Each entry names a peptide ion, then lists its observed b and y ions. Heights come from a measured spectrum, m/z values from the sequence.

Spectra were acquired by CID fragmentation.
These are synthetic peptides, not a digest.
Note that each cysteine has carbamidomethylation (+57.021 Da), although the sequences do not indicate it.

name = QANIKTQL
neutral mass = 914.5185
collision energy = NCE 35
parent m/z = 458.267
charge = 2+
mz         Relative   ion
--------------------------------
132.102    3          y1
200.103    11         b2
245.155    1          y4^2
260.160    5          y2
278.166    1          b5^2
301.697    1          y5^2
314.146    5          b3
328.690    4          b6^2
358.719    17         y6^2
361.208    16         y3
392.719    31         b7^2
394.237    1          y7^2
427.230    13         b4
489.303    100        y4
555.325    2          b5
602.387    14         y5
656.373    4          b6
716.430    30         y6
784.431    6          b7
787.467    3          y7

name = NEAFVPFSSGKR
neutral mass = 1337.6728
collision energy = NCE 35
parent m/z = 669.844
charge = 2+
mz         Relative   ion
--------------------------------
244.093    9          b2
303.214    1          y2
315.130    18         b3
341.188    1          y6^2
360.235    1          y3
389.714    3          y7^2
439.248    1          y8^2
447.267    2          y4
462.198    16         b4
512.782    2          y9^2
534.299    3          y5
548.301    16         y10^2
561.267    11         b5
582.788    1          b11^2
612.822    2          y11^2
658.320    1          b6
681.368    2          y6
778.421    100        y7
805.388    1          b7
877.489    24         y8
892.420    1          b8
979.452    1          b9
1024.557   14         y9
1036.473   1          b10
1095.595   6          y10
1164.568   1          b11
1224.637   1          y11

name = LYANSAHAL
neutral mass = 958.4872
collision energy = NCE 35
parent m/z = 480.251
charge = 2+
mz         Relative   ion
--------------------------------
132.102    1          y1
203.139    1          y2
206.121    1          y4^2
277.155    35         b2
306.659    1          y6^2
340.198    3          y3
342.177    1          y7^2
348.192    8          b3
379.185    1          b7^2
411.235    6          y4
414.704    8          b8^2
423.709    6          y8^2
462.235    8          b4
498.267    7          y5
549.267    2          b5
612.310    17         y6
620.304    1          b6
683.347    100        y7
757.363    2          b7
828.400    2          b8
846.410    7          y8

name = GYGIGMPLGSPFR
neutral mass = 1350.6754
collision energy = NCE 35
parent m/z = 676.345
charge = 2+
mz         Relative   ion
--------------------------------
221.092    2          b2
278.114    6          b3
322.187    1          y2
338.692    1          y6^2
387.219    2          y7^2
391.198    5          b4
419.240    9          y3
448.219    2          b5
452.739    1          y8^2
481.250    1          y9^2
506.272    5          y4
537.792    4          y10^2
563.294    9          y5
566.303    11         y11^2
579.260    21         b6
647.834    1          y12^2
676.312    1          b7
773.430    100        y7
789.396    4          b8
846.418    2          b9
904.471    10         y8
933.450    5          b10
961.492    45         y9
1030.503   1          b11
1074.576   1          y10
1131.598   2          y11
1177.571   1          b12

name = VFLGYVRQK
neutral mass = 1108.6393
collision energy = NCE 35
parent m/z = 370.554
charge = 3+
mz         Relative   ion
--------------------------------
138.089    1          y2^2
147.113    1          y1
216.140    1          y3^2
247.144    69         b2
275.171    1          y2
347.206    4          y5^2
360.228    5          b3
375.716    23         y6^2
417.250    1          b4
418.245    1          b7^2
482.274    1          b8^2
505.793    100        y8^2
530.341    3          y4
580.313    1          b5
679.381    1          b6
693.404    1          y5
750.426    1          y6
835.482    1          b7

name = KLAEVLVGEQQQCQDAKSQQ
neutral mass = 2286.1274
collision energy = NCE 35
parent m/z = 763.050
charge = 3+
mz         Relative   ion
--------------------------------
242.186    1          b2
271.171    1          b5^2
275.135    2          y2
281.153    1          y5^2
313.223    1          b3
327.713    1          b6^2
362.167    8          y3
377.247    1          b7^2
402.696    1          y7^2
442.266    4          b4
470.279    1          b9^2
482.711    5          y8^2
490.262    14         y4
534.308    2          b10^2
541.334    12         b5
546.741    3          y9^2
561.299    9          y5
598.338    4          b11^2
610.770    4          y10^2
654.419    15         b6
662.367    12         b12^2
674.799    5          y11^2
676.326    17         y6
739.320    3          y12^2
742.382    14         b13^2
753.487    50         b7
804.385    9          y7
806.412    9          b14^2
810.508    4          b8
817.365    13         y14^2
863.925    11         b15^2
873.907    13         y15^2
899.444    25         b16^2
923.442    4          y16^2
939.551    9          b9
963.491    49         b17^2
964.415    31         y8
987.963    3          y17^2
1007.007   25         b18^2
1023.481   2          y18^2
1067.609   5          b10
1071.036   100        b19^2
1080.024   6          y19^2
1092.474   4          y9
1195.668   4          b11
1220.532   1          y10
1323.727   3          b12
1348.591   1          y11
1483.757   1          b13
1534.655   1          y13
1611.816   1          b14
1726.843   1          b15

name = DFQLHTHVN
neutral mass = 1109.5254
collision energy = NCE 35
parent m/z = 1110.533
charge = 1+
mz         Relative   ion
--------------------------------
369.188    1          y3
391.161    2          b3
470.236    2          y4
504.245    2          b4
607.295    7          y5
641.304    11         b5
720.379    4          y6
742.352    29         b6
848.437    2          y7
879.411    32         b7
978.479    100        b8
995.506    19         y8

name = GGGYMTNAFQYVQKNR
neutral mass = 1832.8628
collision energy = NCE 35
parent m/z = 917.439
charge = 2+
mz         Relative   ion
--------------------------------
289.162    11         y2
335.135    4          b4
417.257    19         y3
466.175    5          b5
545.315    69         y4
567.223    5          b6
577.309    5          y9^2
634.331    14         y10^2
644.384    49         y5
681.266    4          b7
684.855    27         y11^2
750.375    28         y12^2
752.303    13         b8
773.361    4          b14^2
807.447    86         y6
830.383    2          b15^2
831.906    19         y13^2
860.417    33         y14^2
888.928    13         y15^2
899.372    30         b9
935.506    69         y7
1027.430   10         b10
1082.574   100        y8
1153.611   66         y9
1190.494   7          b11
1267.654   59         y10
1289.562   16         b12
1368.702   47         y11
1417.620   6          b13
1499.742   12         y12
1545.715   6          b14
1659.758   6          b15
1662.806   1          y13

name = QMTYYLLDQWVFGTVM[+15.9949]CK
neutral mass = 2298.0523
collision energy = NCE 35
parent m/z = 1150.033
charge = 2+
mz         Relative   ion
--------------------------------
361.154    1          b3
454.179    13         y3
524.217    2          b4
553.247    13         y4
572.270    3          y9^2
636.299    4          y10^2
654.295    9          y5
687.281    6          b5
693.813    8          y11^2
711.316    49         y6
750.355    1          y12^2
800.365    7          b6
806.897    6          y13^2
858.385    100        y7
888.428    2          y14^2
913.449    14         b7
957.453    39         y8
1020.484   6          y16^2
1028.476   14         b8
1143.533   1          y9
1156.534   2          b9
1271.591   29         y10
1342.614   17         b10
1386.618   43         y11
1441.682   40         b11
1499.702   26         y12
1588.750   18         b12
1612.786   18         y13
1645.772   3          b13
1746.820   3          b14
1775.849   7          y14
1938.913   2          y15
1992.923   2          b16

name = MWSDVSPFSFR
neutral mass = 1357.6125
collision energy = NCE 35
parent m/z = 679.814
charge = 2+
mz         Relative   ion
--------------------------------
318.127    14         b2
322.187    4          y2
327.174    1          y5^2
405.159    6          b3
409.219    5          y3
420.224    1          y7^2
520.186    13         b4
521.254    5          y9^2
556.288    8          y4
614.293    23         y10^2
619.254    48         b5
653.341    52         y5
706.286    12         b6
740.373    100        y6
803.339    3          b7
839.441    16         y7
950.408    3          b8
954.468    16         y8
1037.440   4          b9
1041.500   80         y9
1184.508   4          b10
1227.579   4          y10

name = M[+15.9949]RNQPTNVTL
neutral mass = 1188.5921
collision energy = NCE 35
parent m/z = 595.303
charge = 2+
mz         Relative   ion
--------------------------------
233.150    20         y2
304.144    1          b2
322.153    1          b5^2
332.218    3          y3
418.187    2          b3
429.698    5          b7^2
446.261    2          y4
479.232    55         b8^2
529.756    100        b9^2
546.245    28         b4
547.309    5          y5
643.298    1          b5
644.361    21         y6
744.346    7          b6
772.420    1          y7
858.389    11         b7
886.463    1          y8
957.457    44         b8
1042.564   1          y9
1058.505   1          b9